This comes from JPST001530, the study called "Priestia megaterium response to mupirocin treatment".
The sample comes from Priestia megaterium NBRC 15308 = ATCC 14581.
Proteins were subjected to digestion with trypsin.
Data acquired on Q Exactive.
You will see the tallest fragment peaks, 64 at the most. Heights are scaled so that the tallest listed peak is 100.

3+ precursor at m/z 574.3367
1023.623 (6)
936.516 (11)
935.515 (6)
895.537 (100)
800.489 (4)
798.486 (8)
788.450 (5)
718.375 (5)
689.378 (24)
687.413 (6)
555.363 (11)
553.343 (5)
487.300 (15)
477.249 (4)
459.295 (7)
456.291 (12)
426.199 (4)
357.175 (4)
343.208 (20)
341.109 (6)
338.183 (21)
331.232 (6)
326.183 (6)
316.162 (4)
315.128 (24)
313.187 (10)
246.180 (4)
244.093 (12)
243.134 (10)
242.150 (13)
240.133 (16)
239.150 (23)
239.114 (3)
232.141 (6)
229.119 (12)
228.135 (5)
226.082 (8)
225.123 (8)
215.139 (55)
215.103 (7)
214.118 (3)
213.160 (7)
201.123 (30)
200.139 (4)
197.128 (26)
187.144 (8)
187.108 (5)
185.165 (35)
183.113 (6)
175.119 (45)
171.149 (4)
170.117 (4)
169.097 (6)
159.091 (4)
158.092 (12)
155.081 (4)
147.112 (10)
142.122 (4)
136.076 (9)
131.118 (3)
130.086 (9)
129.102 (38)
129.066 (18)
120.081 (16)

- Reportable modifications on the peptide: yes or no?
  None to report.

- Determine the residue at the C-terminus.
  That is arginine (R).

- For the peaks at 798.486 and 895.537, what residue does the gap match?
  Delta = 97.051; match: proline (P) (residue mass 97.053).

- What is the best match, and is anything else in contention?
  EIVDIQKPGSVVLPAR
Estimated probability: 99%

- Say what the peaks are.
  {"158.092": "y_1-NH3", "175.119": "y_1", "215.139": "a_2", "225.123": "b_2-H2O", "243.134": "b_2", "326.183": "y_3-NH3", "343.208": "y_3", "357.175": "int. DIQ", "456.291": "y_4", "555.363": "y_5", "798.486": "y_8", "895.537": "y_9", "1023.623": "y_10"}

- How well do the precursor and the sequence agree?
  Calculated m/z: 574.3367; error: 0.0 ppm.